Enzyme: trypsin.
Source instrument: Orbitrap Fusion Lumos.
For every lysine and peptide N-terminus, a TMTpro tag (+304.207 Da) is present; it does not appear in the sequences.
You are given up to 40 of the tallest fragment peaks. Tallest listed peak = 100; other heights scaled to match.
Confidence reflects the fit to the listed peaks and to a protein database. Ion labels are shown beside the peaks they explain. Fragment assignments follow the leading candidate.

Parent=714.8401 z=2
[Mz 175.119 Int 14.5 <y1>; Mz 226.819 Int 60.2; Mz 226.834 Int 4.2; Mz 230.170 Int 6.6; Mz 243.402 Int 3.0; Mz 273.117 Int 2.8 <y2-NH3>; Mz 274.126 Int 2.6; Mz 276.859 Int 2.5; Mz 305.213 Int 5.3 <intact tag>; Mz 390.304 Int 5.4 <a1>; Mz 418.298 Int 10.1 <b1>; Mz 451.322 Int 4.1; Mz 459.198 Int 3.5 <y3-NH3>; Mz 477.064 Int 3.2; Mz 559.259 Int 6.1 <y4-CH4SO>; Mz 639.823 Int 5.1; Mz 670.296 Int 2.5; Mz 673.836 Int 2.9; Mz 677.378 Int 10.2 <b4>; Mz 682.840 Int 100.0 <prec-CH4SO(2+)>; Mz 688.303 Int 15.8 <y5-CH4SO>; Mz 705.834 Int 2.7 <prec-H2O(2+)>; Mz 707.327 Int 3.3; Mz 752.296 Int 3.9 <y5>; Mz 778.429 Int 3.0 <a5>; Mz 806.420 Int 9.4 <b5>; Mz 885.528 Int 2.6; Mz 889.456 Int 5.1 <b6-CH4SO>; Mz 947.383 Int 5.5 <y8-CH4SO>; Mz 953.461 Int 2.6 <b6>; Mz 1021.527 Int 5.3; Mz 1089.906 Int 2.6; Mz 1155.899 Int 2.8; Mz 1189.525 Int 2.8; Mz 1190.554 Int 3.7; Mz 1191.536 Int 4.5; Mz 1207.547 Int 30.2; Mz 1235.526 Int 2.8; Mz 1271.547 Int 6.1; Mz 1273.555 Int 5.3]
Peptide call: IGSDEM(ox)WDR, 0.99
Formula: C54[13C]7H94N14[15N]2O21S
Monoisotopic mass: 1427.6676 Da
Precursor mass error: -1.3 ppm
Intensity explained: 55%
Bonds covered: 5 of 8
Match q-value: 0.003
Observed mass: 1427.666 Da